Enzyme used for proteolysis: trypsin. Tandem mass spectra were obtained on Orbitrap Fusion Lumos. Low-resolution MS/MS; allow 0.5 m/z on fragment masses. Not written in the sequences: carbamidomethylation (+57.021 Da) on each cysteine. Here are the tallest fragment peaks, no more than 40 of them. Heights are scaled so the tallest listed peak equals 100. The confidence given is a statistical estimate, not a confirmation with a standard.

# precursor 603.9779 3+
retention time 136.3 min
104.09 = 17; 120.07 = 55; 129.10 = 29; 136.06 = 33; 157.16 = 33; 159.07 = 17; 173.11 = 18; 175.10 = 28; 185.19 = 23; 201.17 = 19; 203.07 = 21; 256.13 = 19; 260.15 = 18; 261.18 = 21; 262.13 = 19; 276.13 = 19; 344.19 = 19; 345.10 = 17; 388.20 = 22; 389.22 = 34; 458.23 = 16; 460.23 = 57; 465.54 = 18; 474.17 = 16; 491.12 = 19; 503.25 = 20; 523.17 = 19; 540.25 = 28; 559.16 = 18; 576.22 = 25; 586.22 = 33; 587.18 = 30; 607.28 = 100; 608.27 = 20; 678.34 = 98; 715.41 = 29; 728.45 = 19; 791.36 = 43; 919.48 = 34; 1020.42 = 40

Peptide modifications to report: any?
No reportable modification.

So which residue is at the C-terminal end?
Arginine [R].

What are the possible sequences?
SDMGGAATVTGALAFAITR (high)

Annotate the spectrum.
mz,ion
607.28,y5
678.34,y6
460.23,y4
120.07,imm. F
791.36,y7
1020.42,y10
389.22,y3
919.48,y9
175.10,y1
203.07,b2
608.27,y5 13C
276.13,y2
491.12,a6
260.15,b6^2+
104.09,imm. M